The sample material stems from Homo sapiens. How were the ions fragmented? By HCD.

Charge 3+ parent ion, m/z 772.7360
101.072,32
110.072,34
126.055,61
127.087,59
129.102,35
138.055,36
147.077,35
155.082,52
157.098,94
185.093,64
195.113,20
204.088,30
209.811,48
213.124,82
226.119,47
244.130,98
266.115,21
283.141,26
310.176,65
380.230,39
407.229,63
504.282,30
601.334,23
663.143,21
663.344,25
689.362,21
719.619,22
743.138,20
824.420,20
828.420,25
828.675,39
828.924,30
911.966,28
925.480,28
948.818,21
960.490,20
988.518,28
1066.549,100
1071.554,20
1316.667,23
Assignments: 213.124 y2, 310.176 y3, 407.229 y4, 689.362 y7, 988.518 y10, 1066.549 y21^2, 185.093 b2, 1071.554 b11, 195.113 y2-18, 157.098 a2, 283.141 PQG internal, 380.230 PPGK internal, 101.072 imm(Q)
Call: SPPGKPQGPPQQEGNKPQGPPPP - 0.90
Formula: C102H158N30O32; Theoretical neutral mass: 2315.1658 Da; Mass error: +8.8 ppm; Share of listed intensity explained: 41%; Bonds covered: 7 of 22; Source protein: Basic salivary proline-rich protein 4 (PRB4, P10163); Protein positions: 241-263; Taxon: Homo sapiens; Precursor neutral mass: 2315.186 Da